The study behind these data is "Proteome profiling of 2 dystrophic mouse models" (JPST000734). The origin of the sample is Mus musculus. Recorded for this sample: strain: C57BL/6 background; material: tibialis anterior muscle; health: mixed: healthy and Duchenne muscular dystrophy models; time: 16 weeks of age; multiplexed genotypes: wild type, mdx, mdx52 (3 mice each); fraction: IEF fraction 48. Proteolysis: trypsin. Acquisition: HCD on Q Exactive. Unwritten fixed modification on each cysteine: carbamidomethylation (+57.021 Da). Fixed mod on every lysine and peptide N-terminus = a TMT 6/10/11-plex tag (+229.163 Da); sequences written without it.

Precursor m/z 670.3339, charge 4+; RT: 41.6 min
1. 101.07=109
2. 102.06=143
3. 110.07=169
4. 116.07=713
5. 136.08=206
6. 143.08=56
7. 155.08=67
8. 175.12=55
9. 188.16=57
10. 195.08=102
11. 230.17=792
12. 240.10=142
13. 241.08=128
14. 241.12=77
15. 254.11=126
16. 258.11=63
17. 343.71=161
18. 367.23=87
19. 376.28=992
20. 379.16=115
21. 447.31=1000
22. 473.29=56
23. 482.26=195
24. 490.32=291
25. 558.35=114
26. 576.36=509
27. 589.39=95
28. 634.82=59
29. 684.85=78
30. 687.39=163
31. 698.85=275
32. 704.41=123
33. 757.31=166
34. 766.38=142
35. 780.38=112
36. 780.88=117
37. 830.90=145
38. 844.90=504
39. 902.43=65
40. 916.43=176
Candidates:
1. HDCDLLREQYEE(me)E(me)QEAK (0.85)
2. other (0.15)
Elemental formula: C108[13C]8H182N28[15N]2O40S; Matched intensity: 74%; Observed mass: 2677.306 Da; Order not fixed by the main ion series: C3-D4, L5-E8
Peak annotations: 101.07 imm Q, 102.06 imm E, 110.07 imm H, 136.08 imm Y, 230.17 intact tag, 240.10 int(EQ-H2O), 258.11 int(EQ), 343.71 y4-H2O^2, 367.23 b1, 376.28 y1, 379.16 b4^2, 447.31 y2, 482.26 b2, 558.35 y3-H2O, 576.36 y3, 634.82 b8^2, 687.39 y4-NH3, 698.85 b9^2, 704.41 y4, 757.31 b4, 780.38 b10^2, 780.88 b10^2+i, 844.90 b11^2, 916.43 b12^2